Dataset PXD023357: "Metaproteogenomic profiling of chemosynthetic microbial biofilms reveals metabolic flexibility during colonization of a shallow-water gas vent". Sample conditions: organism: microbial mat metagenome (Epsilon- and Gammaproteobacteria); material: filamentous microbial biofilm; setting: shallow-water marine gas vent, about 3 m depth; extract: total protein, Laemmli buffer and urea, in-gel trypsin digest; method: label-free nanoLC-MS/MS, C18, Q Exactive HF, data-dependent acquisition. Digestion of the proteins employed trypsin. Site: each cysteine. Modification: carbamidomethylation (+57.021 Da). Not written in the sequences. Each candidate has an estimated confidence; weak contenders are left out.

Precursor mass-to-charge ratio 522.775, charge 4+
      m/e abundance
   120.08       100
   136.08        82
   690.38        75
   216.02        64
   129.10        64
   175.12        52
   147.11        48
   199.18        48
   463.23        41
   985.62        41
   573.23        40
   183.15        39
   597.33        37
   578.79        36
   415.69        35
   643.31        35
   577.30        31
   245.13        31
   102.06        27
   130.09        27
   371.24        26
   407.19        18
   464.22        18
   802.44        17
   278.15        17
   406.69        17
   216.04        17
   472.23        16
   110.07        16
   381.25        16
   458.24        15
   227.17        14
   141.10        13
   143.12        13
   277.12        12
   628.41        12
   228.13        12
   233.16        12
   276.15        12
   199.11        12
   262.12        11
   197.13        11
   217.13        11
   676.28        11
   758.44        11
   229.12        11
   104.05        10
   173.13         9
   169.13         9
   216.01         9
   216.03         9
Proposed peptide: HEIHPDTIVNEILIDAMK (prob. 99%)
Mods: none; Molecular formula: C92H150N24O29S; Theoretical neutral mass: 2087.0721 Da; Matched intensity: 37%; Bond coverage: 9 of 17; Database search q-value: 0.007; Stretches of unproven order: H1-T7, V9-N10, D15-A16
Assignments:
y6	690.38
y1-H2O	129.10
y1	147.11
b8-H2O^2	463.23
b10^2	578.79
b7^2	415.69
b11^2	643.31
y5	577.30
imm(E)	102.06
y1-NH3	130.09
y4	464.22
y2	278.15
b7-H2O^2	406.69
b8^2	472.23
imm(H)	110.07
imm(M)	104.05